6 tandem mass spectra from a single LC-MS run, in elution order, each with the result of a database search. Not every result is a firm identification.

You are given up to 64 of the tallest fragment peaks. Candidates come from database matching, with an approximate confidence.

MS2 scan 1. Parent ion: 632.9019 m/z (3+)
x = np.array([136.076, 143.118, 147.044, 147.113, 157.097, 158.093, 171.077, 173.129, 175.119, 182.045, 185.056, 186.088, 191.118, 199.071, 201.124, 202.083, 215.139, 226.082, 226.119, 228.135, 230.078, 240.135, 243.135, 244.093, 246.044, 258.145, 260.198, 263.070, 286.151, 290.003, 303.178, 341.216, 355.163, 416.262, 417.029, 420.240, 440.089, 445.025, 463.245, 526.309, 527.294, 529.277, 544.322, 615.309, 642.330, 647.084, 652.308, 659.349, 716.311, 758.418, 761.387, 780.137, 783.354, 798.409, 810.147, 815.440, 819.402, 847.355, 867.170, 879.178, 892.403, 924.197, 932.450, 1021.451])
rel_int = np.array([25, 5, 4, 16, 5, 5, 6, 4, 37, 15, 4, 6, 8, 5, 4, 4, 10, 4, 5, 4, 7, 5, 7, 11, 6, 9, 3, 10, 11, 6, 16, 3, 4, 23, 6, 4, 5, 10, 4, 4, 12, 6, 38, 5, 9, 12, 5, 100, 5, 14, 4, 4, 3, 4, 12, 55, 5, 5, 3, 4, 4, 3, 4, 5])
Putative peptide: DM[Oxidation]ESDYSGQGVDQLQR with an iron(III) ion in place of three protons (+52.911 Da); the site is not settled
Reliability: high, 90%
Species: Homo sapiens
Fragment matches: 136.076 imm Y, 157.097 int GV, 158.093 y1-NH3, 175.119 y1, 186.088 int GQ, 199.071 b2-CH4SO, 244.093 int DQ, 263.070 b2, 286.151 y2-NH3, 303.178 y2, 416.262 y3, 417.029 a3, 445.025 b3, 463.245 y8-H2O 2+, 526.309 y4-H2O, 527.294 y4-NH3, 544.322 y4, 647.084 b5, 659.349 y5, 758.418 y6, 798.409 y7-NH3, 810.147 b6, 815.440 y7, 879.178 b7-H2O

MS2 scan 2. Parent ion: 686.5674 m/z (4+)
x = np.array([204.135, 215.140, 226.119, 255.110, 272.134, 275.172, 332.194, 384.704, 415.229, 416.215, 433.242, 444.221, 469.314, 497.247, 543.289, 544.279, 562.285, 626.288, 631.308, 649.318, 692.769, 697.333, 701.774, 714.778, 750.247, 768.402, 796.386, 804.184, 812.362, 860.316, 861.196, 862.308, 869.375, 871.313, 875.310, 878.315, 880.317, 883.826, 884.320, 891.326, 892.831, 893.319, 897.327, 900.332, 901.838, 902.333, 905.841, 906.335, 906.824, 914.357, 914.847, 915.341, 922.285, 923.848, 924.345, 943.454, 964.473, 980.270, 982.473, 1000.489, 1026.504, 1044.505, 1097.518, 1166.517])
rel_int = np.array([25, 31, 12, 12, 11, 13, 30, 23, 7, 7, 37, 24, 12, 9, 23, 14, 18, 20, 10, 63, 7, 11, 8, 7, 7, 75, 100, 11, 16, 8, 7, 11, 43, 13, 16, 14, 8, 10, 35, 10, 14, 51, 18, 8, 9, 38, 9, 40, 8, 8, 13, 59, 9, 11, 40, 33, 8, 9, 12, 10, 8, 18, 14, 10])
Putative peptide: DRPQEADGIDSVIVVDNVPQVGPDR + an iron(III) ion in place of three protons (+52.911 Da) (site open)
Reliability: low, 40%
Alternatives: something unlisted (low, 60%)
Fragment matches: 255.110 b2-NH3, 272.134 b2, 384.704 y7 2+, 444.221 y4, 497.247 b4, 543.289 y5, 626.288 b5, 697.333 b6, 768.402 y7, 812.362 b7, 869.375 b8

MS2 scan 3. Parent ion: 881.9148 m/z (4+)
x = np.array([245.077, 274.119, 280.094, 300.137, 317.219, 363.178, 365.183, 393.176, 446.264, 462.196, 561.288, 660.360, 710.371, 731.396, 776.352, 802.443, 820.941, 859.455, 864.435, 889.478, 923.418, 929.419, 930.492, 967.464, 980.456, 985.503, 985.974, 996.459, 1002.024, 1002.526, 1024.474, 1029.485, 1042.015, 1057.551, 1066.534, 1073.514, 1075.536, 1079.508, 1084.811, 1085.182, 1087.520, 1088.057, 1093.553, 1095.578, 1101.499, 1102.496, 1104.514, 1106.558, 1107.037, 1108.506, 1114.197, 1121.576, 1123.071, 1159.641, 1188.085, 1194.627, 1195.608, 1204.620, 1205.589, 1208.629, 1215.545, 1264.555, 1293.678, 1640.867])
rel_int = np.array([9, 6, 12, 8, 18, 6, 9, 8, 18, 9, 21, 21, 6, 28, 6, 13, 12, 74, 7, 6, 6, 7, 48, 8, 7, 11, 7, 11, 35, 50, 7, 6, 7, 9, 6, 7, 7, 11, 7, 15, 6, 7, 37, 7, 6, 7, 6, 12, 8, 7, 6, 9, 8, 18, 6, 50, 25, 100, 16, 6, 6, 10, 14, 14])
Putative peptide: WSGPLSLQEVDEQPQHPLHVTYAGAAVDELGK with an iron(III) ion in place of three protons (+52.911 Da) (unlocalised)
Reliability: low, 40%
Alternatives: something unlisted (low, 60%)
Fragment matches: 245.077 int DE, 274.119 b2, 317.219 y3, 363.178 int PQH, 393.176 int TYAG, 446.264 y4, 561.288 y5, 660.360 y6, 710.371 int PQHPLH, 731.396 y7, 802.443 y8, 820.941 y16 2+, 859.455 y9, 889.478 y17 2+, 930.492 y10, 1002.024 y19 2+, 1002.526 y19 2+ M+1, 1057.551 y20-NH3 2+, 1075.536 y11-H2O, 1093.553 y11, 1121.576 y21-H2O 2+, 1188.085 y22 2+, 1293.678 y13, 1640.867 y16

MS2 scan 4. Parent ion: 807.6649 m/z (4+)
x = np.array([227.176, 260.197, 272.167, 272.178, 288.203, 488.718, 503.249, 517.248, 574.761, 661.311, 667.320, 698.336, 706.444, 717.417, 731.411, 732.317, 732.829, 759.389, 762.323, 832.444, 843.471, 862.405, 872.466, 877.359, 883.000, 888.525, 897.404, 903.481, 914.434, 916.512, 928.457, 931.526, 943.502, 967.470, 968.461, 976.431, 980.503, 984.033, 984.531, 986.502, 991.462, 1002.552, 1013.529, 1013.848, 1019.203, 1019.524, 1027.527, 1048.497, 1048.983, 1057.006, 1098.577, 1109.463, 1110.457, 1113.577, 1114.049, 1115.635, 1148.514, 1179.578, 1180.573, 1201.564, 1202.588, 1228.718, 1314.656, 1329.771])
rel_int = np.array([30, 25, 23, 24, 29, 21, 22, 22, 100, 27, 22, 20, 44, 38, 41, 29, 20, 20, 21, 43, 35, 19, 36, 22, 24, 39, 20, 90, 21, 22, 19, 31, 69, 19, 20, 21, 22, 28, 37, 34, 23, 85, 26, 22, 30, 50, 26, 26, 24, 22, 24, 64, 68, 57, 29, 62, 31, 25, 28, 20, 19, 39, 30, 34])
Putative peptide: TAVID[Dehydrated]HHNYDISDLGQHTLIVADTENLLK
Reliability: very low, 30%
Alternatives: TAVIDHHNYD[Dehydrated]ISDLGQHTLIVADTENLLK (very low, 5%); something unlisted (moderate, 65%)
Fragment matches for the leading candidate: 260.197 y2, 517.248 b9 2+, 574.761 b10 2+, 667.320 b18 3+, 717.417 y6, 832.444 y7, 883.000 y16 2+, 903.481 y8, 984.033 y18 2+, 984.531 y9-H2O, 991.462 b18-H2O 2+, 1002.552 y9, 1019.203 y27 3+, 1048.497 b19-NH3 2+, 1057.006 b19 2+, 1115.635 y10, 1148.514 b10, 1228.718 y11, 1329.771 y12

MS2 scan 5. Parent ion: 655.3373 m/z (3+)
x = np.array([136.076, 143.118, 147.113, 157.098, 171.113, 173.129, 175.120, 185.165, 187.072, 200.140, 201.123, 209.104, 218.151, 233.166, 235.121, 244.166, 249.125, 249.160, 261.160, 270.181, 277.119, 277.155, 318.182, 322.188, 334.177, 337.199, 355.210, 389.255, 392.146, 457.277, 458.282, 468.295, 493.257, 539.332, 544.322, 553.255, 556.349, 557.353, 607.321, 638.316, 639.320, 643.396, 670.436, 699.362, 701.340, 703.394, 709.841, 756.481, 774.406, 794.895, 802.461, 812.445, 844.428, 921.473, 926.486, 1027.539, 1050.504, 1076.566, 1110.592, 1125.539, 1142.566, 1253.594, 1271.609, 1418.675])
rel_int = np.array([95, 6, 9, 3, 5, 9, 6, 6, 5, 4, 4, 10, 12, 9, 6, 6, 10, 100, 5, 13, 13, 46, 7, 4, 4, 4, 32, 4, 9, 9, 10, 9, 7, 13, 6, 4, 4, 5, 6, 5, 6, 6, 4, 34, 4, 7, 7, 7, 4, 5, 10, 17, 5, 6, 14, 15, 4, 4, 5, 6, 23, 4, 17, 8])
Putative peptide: YLVGLFEDTNLC[Carbamidomethyl]AIHAK
Reliability: very high, 99%
Modified residues: carbamidomethylation on C12
Error: +1.4 ppm
Peptide ends: one end was not made by the enzyme
Fragment matches: 136.076 imm Y, 143.118 int GL-CO, 147.113 y1, 157.098 int VG, 171.113 int GL, 200.140 y2-H2O, 201.123 y2-NH3, 209.104 int HA, 218.151 y2, 233.166 int LF-CO, 249.125 int FE-CO, 249.160 a2, 261.160 int LF, 270.181 int LVG, 277.119 int FE, 277.155 b2, 318.182 int GLF, 322.188 int AIH, 337.199 y3-H2O, 355.210 y3, 392.146 int FED, 468.295 y4, 539.332 y5, 699.362 y6, 709.841 y12 2+, 794.895 y14 2+, 812.445 y7, 844.428 y15 2+, 926.486 y8, 1027.539 y9, 1125.539 y10-NH3, 1142.566 y10, 1253.594 y11-H2O, 1271.609 y11, 1418.675 y12

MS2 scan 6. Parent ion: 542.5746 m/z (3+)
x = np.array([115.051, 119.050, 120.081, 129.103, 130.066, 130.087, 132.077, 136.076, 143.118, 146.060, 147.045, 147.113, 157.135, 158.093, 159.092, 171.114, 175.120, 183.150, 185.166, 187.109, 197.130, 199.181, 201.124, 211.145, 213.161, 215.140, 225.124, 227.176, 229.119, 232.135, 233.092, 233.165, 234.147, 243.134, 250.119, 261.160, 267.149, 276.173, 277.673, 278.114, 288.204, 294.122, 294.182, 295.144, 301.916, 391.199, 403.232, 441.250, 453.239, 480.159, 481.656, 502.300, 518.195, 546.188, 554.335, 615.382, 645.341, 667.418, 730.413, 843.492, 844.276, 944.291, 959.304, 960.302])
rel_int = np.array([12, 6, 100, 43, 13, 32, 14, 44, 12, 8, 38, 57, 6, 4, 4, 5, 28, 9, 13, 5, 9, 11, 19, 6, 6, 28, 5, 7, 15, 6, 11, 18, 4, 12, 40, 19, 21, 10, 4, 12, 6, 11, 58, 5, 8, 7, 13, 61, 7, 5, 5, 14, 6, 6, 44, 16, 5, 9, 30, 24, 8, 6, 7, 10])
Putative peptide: NYIVEDGDIIFFK plus an iron(III) ion in place of three protons (+52.911 Da), site not determined
Reliability: high, 90%
Species: Homo sapiens
Fragment matches: 120.081 imm F, 129.103 y1-H2O, 130.087 y1-NH3, 136.076 imm Y, 147.113 y1, 185.166 int IV-CO, 199.181 int II-CO, 201.124 int DI-CO, 213.161 int IV, 227.176 int II, 229.119 int DI, 233.165 int IF-CO, 250.119 a2, 261.160 int IF, 267.149 int FF-CO, 276.173 y2-H2O, 277.673 y4 2+, 278.114 b2, 294.182 y2, 295.144 int FF, 391.199 b3, 441.250 y3, 554.335 y4, 667.418 y5, 844.276 b7, 959.304 b8

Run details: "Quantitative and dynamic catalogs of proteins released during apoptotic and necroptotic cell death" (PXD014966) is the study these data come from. Organism(s): Homo sapiens. Sample conditions: time: 7 h; method: label-free. The peptides come from proteins digested with trypsin. The peptide ions were fragmented by HCD.